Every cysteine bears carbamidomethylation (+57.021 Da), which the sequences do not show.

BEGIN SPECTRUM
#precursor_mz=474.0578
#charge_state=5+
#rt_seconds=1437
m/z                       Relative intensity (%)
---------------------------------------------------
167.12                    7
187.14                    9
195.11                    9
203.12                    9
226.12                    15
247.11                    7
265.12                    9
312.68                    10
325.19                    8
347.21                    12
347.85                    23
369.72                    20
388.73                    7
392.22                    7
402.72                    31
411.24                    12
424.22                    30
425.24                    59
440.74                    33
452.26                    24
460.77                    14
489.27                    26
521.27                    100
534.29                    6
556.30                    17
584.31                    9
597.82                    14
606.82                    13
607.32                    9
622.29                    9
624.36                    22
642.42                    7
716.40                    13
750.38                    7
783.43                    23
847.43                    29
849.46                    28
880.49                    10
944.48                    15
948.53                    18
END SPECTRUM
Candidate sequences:
1. GRPK[Glutaryl]APQVYTIPPPKEQM[Oxidation]AK - more likely than not, 80%
2. another sequence or form - less likely, 20%
Ions assigned: {"y5": 622.29, "y6": 750.38, "y7": 847.43, "y7(2+)": 424.22, "y8": 944.48, "y9(2+)": 521.27, "y9(3+)": 347.85, "b5": 624.36, "b5(2+)": 312.68, "b7": 849.46, "b7(2+)": 425.24, "b8": 948.53, "b9(2+)": 556.30, "b10(2+)": 606.82, "y7-CH4SO(2+)": 392.22, "y8-CH4SO": 880.49, "y9-CH4SO(2+)": 489.27, "b5-NH3": 607.32, "b10-H2O(2+)": 597.82, "internal PP-CO": 167.12, "internal PP": 195.11, "internal PQ": 226.12, "internal YT-H2O": 247.11, "internal YT": 265.12, "internal PQV": 325.19}

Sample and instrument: The proteins underwent trypsin digestion. MS instrument: Q Exactive | fragmentation: HCD.